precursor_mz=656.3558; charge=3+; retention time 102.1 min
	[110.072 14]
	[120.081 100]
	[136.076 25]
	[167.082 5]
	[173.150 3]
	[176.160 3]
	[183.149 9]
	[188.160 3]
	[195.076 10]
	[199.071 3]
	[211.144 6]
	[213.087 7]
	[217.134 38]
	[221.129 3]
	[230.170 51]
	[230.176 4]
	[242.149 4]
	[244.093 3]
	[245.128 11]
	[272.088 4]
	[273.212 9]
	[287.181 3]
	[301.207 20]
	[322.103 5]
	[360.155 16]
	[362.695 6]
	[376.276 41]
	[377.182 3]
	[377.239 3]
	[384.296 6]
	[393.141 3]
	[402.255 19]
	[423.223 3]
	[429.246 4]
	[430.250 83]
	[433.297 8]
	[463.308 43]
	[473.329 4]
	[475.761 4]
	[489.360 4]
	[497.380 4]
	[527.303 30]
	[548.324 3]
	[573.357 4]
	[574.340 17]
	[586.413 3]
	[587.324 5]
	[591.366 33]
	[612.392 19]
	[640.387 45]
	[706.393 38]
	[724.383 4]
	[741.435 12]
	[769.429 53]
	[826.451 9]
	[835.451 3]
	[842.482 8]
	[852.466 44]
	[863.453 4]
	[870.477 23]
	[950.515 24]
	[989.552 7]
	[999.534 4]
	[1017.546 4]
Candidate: (tmt)-AEPLETFPFDQSK(tmt)
Conf.: 0.99
Not ruled out: none close
Modifications: a TMT 6/10/11-plex tag on the N-terminus and a TMT 6/10/11-plex tag on K13
Chemical formula: C85[13C]8H141N17[15N]2O27
Error: +0.1 ppm
Bond coverage: 11 of 12
Protein: Sulfide:quinone oxidoreductase, mitochondrial (SQOR, Q9Y6N5)
Organism: Homo sapiens
Order taken from the database: P8-F9
Peak identities:
  120.081 immonium F
  183.149 int. PL-CO
  211.144 int. PL
  217.134 int. FP-CO
  230.170 intact tag
  244.093 int. DQ
  245.128 int. FP
  273.212 a1
  287.181 y3-H2O 2+
  301.207 b1
  360.155 int. PFD
  376.276 y1
  402.255 a2
  430.250 b2
  463.308 y2
  475.761 y6 2+
  527.303 b3
  573.357 y3-H2O
  574.340 y3-NH3
  591.366 y3
  612.392 a4
  640.387 b4
  706.393 y4
  741.435 a5
  769.429 b5
  835.451 y5-H2O
  842.482 a6
  852.466 b6-H2O
  870.477 b6
  950.515 y6
  989.552 a7
  999.534 b7-H2O
  1017.546 b7

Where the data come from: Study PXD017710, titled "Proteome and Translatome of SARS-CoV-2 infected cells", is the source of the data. The sample analysed here came from Homo sapiens. The protease here was trypsin. Mass spectrometer: Q Exactive HF. Fragmentation method: HCD.